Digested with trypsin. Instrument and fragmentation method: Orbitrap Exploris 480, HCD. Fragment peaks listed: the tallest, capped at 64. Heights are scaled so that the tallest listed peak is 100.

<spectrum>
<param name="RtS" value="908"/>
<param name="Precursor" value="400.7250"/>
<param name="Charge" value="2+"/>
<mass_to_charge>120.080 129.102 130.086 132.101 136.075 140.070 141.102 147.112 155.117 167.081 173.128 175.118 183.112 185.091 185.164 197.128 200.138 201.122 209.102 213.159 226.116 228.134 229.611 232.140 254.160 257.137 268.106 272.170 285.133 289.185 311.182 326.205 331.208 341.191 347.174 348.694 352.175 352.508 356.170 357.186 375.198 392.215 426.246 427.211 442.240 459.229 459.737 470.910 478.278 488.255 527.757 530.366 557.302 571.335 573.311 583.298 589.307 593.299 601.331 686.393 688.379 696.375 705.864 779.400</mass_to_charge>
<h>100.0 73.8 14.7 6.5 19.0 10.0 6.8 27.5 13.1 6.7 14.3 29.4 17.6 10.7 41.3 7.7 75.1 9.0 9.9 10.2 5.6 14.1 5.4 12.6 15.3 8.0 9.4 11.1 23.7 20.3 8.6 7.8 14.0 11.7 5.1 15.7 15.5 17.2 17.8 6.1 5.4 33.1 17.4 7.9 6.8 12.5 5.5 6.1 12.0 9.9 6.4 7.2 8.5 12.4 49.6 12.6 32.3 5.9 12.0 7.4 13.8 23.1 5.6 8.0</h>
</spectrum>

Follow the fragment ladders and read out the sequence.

Since the precursor at m/z 400.7250 has charge 2+, its neutral mass is 799.435 Da.

Here is the y series, read from the C-terminus and starting from water plus a proton (19.018):
y1 147.112: +128.094 = K
y3 289.185: +142.073 = maybe A + A
y4 426.246: +137.061 = H
y5 573.311: +147.065 = F
y6 686.393: +113.082 = L/I
Remainder from the last y ion to MH+: 114.05 = N

The b series goes from the N-terminus, and its starting value is a proton (1.007):
b2 228.134: +227.127 = maybe A + R, or L/I + N, or Q + V; order not shown
b3 375.198: +147.064 = F
b5 583.298: +208.100 = maybe A + H; order not shown
MH+ - H2O - last b ion: 199.13 = maybe A + K; order not shown

Between the cleavages of b 583.298 and y 289.185, by the precursor mass: 71.03 = A
Between the cleavages of b 583.298 and y 147.112, by the precursor mass: 71.04 = A

Peptide matched to the spectrum: NLFHAAK, computed mass 799.434 Da. The mass differences alone cannot distinguish L from I.

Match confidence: 99%
Ions assigned:
147.112,y(1)
289.185,y(3)
426.246,y(4)
573.311,y(5)
686.393,y(6)
228.134,b(2)
375.198,b(3)
583.298,b(5)
129.102,y(1)-18
130.086,y(1)-17
201.122,y(2)-17
357.186,b(3)-18
200.138,a(2)
392.215,precursor-17^2
356.170,FHA internal
120.080,imm F